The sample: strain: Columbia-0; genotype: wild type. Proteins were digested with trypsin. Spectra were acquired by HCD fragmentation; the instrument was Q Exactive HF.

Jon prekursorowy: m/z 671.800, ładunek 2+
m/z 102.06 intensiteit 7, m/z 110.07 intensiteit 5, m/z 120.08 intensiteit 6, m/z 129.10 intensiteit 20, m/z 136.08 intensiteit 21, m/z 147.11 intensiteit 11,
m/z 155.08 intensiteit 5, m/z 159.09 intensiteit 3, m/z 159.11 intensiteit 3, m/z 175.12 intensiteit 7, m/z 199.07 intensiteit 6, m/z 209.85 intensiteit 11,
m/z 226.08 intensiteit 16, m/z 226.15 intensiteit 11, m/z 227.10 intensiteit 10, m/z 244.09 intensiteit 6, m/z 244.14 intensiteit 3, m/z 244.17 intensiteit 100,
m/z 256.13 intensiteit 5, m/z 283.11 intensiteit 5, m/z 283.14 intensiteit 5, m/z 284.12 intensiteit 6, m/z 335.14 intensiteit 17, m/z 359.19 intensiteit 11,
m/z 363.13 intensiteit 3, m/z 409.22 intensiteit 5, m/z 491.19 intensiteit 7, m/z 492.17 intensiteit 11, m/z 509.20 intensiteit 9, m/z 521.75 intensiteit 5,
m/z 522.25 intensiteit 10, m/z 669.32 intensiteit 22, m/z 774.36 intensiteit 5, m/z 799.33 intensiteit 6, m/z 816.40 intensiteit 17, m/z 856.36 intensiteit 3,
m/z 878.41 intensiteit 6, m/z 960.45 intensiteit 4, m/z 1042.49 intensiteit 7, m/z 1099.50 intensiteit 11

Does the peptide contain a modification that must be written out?
No.

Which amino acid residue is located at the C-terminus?
Residue: lysine (K).

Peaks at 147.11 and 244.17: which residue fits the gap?
The gap is 97.06, which matches proline (P), residue mass 97.05.

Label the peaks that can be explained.
y1	147.11
y2	244.17
y3	359.19
y4	522.25
y5	669.32
y6	816.40
y8	1042.49
y8++	521.75
y9	1099.50
b2	244.09
y1-H2O	129.10
y2-H2O	226.15
b2-H2O	226.08
b3-H2O	283.11
b5-H2O	509.20
a1	102.06
int(GP)	155.08
int(PE)	227.10
int(GPE)	284.12
int(PEFFYD)	799.33
F immonium	120.08
Y immonium	136.08

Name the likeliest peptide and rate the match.
  ENGPEFFYDPK 0.99

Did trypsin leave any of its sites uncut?
No.

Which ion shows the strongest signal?
What appears at m/z 244.17 is y2, namely the last 2 residues (PK), charge 1+.

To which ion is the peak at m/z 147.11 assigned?
The signal at m/z 147.11 corresponds to y1, namely the last residue (K), charge 1+.

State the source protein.
Vacuolar sorting protein 18 (VPS18, F4IDS7), residues 665 to 675 (not unique: other genes encoding it, 3).